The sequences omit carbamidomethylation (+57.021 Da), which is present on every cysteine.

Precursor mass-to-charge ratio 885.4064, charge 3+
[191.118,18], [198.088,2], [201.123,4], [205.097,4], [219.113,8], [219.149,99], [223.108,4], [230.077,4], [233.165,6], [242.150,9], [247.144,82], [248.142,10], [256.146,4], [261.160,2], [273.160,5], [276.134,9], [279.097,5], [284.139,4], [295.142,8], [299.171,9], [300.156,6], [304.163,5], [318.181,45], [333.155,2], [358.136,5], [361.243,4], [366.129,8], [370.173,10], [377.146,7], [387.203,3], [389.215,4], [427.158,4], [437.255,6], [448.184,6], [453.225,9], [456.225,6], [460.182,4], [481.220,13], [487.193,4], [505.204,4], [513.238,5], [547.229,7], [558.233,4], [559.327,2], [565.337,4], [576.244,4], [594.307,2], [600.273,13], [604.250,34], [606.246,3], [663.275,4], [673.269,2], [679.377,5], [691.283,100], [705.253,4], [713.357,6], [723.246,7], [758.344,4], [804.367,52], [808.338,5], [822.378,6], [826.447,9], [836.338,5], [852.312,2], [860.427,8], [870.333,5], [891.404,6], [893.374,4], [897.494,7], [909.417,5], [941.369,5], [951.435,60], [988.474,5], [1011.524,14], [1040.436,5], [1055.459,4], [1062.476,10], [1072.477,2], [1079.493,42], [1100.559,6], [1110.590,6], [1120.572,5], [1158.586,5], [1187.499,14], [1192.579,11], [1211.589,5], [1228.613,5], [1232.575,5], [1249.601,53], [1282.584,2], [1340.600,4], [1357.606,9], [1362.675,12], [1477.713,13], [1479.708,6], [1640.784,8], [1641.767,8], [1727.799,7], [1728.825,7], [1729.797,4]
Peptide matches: no peptide assigned
Neutral mass: 2653.197 Da

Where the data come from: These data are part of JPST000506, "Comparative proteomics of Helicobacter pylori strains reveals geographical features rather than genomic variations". Sample details: organism: Helicobacter pylori. The digestion used trypsin.